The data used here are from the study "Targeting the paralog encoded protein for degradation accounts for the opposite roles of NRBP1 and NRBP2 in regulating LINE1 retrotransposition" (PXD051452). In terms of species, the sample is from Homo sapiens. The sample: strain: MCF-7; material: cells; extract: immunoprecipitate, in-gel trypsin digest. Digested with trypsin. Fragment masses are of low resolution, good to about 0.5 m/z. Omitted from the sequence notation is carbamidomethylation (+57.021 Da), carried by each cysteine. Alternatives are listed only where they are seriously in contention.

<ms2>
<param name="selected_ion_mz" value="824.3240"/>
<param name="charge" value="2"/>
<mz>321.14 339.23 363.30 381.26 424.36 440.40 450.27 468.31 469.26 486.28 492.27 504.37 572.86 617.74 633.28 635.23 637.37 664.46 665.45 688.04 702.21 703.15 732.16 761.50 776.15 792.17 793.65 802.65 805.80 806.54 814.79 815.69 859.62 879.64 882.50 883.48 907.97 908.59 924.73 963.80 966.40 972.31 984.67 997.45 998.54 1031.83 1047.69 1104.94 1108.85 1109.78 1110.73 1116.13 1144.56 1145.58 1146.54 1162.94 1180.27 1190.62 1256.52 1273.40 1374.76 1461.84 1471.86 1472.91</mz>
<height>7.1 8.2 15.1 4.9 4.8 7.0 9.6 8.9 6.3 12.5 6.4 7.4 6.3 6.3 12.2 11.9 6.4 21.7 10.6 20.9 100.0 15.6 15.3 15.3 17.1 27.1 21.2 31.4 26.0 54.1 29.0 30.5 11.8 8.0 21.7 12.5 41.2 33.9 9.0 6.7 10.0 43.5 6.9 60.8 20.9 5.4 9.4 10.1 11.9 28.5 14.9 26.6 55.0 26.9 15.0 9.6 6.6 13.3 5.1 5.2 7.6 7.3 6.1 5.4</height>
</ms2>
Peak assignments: 363.30 (y3) | 492.27 (y4) | 664.46 (y6) | 882.50 (y7) | 997.45 (y8) | 1144.56 (y9) | 572.86 (y9^2) | 637.37 (y10^2) | 1374.76 (y11) | 688.04 (y11^2) | 1461.84 (y12) | 504.37 (b5) | 1256.52 (y10-17) | 486.28 (b5-18) | 633.28 (b6-18) | 966.40 (b8-18) | 815.69 (precursor-18^2) | 665.45 (y6+i) | 883.48 (y7+i) | 998.54 (y8+i) | 1145.58 (y9+i)
Match: EGSTEFDW(diox)GDETSR (confidence 0.90)
Mods: dioxidation on W8 | Elemental formula: C67H94N18O31 | Error: +0.1 ppm | Bonds covered: 9 of 13 | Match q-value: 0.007 | Protein's organism: Homo sapiens | Order not shown by the fragments: E1-G2, G9-D10, T12-R14